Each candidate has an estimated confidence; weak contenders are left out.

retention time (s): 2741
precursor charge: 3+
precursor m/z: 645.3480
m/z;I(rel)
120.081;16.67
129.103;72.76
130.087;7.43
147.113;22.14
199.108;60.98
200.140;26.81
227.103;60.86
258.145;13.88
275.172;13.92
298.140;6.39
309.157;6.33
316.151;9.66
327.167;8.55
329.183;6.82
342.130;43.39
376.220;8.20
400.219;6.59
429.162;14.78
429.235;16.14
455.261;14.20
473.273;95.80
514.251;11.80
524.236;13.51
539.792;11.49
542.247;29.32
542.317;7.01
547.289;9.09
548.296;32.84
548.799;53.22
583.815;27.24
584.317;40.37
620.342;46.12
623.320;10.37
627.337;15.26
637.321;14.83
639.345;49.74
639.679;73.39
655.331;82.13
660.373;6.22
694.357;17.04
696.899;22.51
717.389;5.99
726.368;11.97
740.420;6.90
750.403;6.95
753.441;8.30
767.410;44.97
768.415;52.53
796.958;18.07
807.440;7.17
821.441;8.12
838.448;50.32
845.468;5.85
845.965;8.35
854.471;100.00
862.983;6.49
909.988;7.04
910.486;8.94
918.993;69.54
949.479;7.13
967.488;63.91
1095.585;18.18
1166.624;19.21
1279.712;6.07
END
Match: PEDSLLIAKEAFFPTQK (very high, 99%)
Modified residues: none; Molecular formula: C90H140N20O27; Calculated mass: 1933.0197 Da; Mass error: +1.3 ppm; Share of listed intensity explained: 95%; Bond coverage: 16 of 16; Residues whose order the peaks leave open: none
What each peak is: imm. F = 120.081 | y1-H2O = 129.103 | y1-NH3 = 130.087 | y1 = 147.113 | a2 = 199.108 | internal AK = 200.140 | b2 = 227.103 | y2-NH3 = 258.145 | y2 = 275.172 | internal DSL-H2O = 298.140 | internal PTQ-H2O = 309.157 | internal DSL = 316.151 | internal PTQ = 327.167 | internal AKE = 329.183 | b3 = 342.130 | y3 = 376.220 | internal AKEA = 400.219 | b4 = 429.162 | internal DSLL = 429.235 | y4-H2O = 455.261 | y4 = 473.273 | a5 = 514.251 | b5-H2O = 524.236 | b10-H2O^2 = 539.792 | b5 = 542.247 | y9^2 = 548.296 | b10^2 = 548.799 | y10^2 = 583.815 | b11^2 = 584.317 | y5 = 620.342 | a6 = 627.337 | b6-H2O = 637.321 | precursor-H2O^3 = 639.345 | precursor-NH3^3 = 639.679 | b6 = 655.331 | y12^2 = 696.899 | a7 = 740.420 | b7-H2O = 750.403 | y13^2 = 753.441 | y6 = 767.410 | b7 = 768.415 | y14^2 = 796.958 | b8-H2O = 821.441 | y7 = 838.448 | y15-H2O^2 = 845.468 | y15-NH3^2 = 845.965 | y15^2 = 854.471 | y16-H2O^2 = 909.988 | y16-NH3^2 = 910.486 | y16^2 = 918.993 | y8-H2O = 949.479 | y8 = 967.488 | y9 = 1095.585 | y10 = 1166.624 | y11 = 1279.712

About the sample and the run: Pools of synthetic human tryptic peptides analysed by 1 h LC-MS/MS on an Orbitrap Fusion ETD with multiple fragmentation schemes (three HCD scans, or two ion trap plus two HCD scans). Ion dissociation was performed by HCD. Sample: chemically synthesised peptides.